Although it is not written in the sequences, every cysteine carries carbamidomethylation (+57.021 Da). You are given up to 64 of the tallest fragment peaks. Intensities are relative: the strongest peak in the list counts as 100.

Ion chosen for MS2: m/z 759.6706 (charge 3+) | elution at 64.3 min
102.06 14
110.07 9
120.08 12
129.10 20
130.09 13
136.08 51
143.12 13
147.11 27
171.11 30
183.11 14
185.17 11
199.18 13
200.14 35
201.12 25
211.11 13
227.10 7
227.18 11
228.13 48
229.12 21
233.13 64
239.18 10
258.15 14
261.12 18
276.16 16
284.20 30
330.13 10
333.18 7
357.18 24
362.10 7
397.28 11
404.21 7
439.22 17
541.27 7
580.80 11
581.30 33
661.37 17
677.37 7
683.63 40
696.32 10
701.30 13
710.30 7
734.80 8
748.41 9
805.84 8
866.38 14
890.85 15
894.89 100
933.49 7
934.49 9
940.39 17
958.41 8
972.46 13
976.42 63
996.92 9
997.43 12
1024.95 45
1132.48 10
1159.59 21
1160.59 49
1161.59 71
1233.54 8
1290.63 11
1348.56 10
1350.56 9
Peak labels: 102.06 imm(E); 120.08 imm(F); 129.10 y1-H2O; 130.09 y1-NH3; 136.08 imm(Y); 147.11 y1; 201.12 a2; 211.11 b2-H2O; 229.12 b2; 258.15 y2-H2O; 276.16 y2; 439.22 y3; 581.30 y5; 683.63 y17+++; 696.32 y6; 866.38 y14++; 894.89 y15++; 958.41 y8; 976.42 y16++; 1024.95 y17++
Best candidate: IDPYGFERPEDFDDAAYEK
How sure: very strong
Also possible: none close
Molecular formula: C103H141N23O36
Precursor mass error: -0.4 ppm
Species: Homo sapiens

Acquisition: Source organism: Homo sapiens. Sample details: material: bladder tissue; method: LC-MS/MS, Q Exactive HF. The protein sample was treated with trypsin for digestion. Peptide fragmentation: HCD.